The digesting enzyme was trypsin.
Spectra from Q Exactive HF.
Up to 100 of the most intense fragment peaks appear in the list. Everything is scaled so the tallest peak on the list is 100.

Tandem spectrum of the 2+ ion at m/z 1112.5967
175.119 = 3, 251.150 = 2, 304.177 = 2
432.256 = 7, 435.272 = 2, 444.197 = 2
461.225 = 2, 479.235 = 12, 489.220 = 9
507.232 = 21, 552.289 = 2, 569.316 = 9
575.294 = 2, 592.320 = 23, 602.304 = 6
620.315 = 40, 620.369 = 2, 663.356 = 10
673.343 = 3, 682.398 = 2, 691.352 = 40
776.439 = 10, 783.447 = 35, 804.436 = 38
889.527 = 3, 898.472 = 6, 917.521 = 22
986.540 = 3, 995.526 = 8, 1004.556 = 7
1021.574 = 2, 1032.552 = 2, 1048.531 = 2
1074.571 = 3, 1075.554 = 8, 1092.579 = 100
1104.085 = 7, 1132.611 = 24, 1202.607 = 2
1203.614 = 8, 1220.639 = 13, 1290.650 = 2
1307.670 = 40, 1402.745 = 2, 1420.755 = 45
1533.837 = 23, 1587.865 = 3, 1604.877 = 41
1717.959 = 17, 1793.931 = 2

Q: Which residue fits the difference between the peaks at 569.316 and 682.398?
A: It works out to 113.082, which fits leucine or isoleucine (L/I) (residue mass 113.084).

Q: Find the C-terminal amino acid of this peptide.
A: That is arginine (R).

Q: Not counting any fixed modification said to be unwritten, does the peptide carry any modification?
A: No modification to report.

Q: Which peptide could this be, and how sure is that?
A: GGGPTHLAILSQPPDTIHGSLR
Est. probability: 99%

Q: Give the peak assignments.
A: 175.119 -> y1, 251.150 -> int. HL, 432.256 -> y4, 435.272 -> int. HLAI, 479.235 -> a6, 489.220 -> b6-H2O, 507.232 -> b6, 552.289 -> y5-NH3, 569.316 -> y5, 592.320 -> a7, 602.304 -> b7-H2O, 620.315 -> b7, 663.356 -> a8, 673.343 -> b8-H2O, 682.398 -> y6, 691.352 -> b8, 776.439 -> a9, 783.447 -> y7, 804.436 -> b9, 889.527 -> a10, 898.472 -> y8, 917.521 -> b10, 986.540 -> b11-H2O, 995.526 -> y9, 1004.556 -> b11, 1074.571 -> y10-H2O, 1075.554 -> y10-NH3, 1092.579 -> y10, 1104.085 -> parent-NH3^2+, 1132.611 -> b12, 1203.614 -> y11-NH3, 1220.639 -> y11, 1290.650 -> y12-NH3, 1307.670 -> y12, 1402.745 -> y13-H2O, 1420.755 -> y13, 1533.837 -> y14, 1604.877 -> y15, 1717.959 -> y16

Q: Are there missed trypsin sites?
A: Zero.